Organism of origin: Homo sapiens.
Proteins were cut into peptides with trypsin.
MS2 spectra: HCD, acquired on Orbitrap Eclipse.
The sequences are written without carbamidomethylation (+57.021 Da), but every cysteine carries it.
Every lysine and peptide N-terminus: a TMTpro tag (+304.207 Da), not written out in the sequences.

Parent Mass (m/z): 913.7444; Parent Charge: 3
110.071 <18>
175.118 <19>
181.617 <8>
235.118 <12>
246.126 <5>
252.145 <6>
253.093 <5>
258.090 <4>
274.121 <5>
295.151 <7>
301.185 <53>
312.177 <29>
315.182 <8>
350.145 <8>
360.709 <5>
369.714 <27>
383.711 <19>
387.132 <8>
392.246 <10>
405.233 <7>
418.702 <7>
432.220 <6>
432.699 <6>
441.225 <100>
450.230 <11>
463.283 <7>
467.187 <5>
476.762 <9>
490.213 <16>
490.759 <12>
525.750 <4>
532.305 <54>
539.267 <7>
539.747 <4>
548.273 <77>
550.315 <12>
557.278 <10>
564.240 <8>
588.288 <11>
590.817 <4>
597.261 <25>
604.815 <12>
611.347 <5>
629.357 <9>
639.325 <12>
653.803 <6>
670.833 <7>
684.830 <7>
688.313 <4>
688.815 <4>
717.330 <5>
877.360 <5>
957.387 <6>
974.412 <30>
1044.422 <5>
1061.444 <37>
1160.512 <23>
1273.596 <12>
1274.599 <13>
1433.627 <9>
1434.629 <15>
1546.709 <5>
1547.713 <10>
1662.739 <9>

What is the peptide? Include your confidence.
SAS(ph)PHDVDLCLVSPCEFEHR
Confidence: 0.99
Other candidates: nothing close

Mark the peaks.
110.071 imm H
175.118 y1
235.118 int(PH)
246.126 int(LC-28)
253.093 int(HD)
258.090 int(PC)
274.121 int(LC)
295.151 y2-17
312.177 y2
350.145 int(PHD)
383.711 b5-98^2
387.132 int(PCE)
392.246 b1
432.699 b5^2
463.283 b2
467.187 int(HDVD)
490.213 b6^2
490.759 b7-98^2
532.305 b3-98
539.747 b7^2
548.273 b8-98^2
564.240 int(PHDVD)
588.288 y4
597.261 b8^2
604.815 b9-98^2
629.357 b4-98
653.803 b9^2
684.830 b10-98^2
717.330 y5
877.360 y6
957.387 y7-17
974.412 y7
1044.422 y8-17
1061.444 y8
1160.512 y9
1273.596 y10
1274.599 y10 13C
1433.627 y11
1434.629 y11 13C
1546.709 y12

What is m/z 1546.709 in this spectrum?
Assignment for m/z 1546.709: y12, i.e. the last 12 residues (LCLVSPCEFEHR), charge 1+.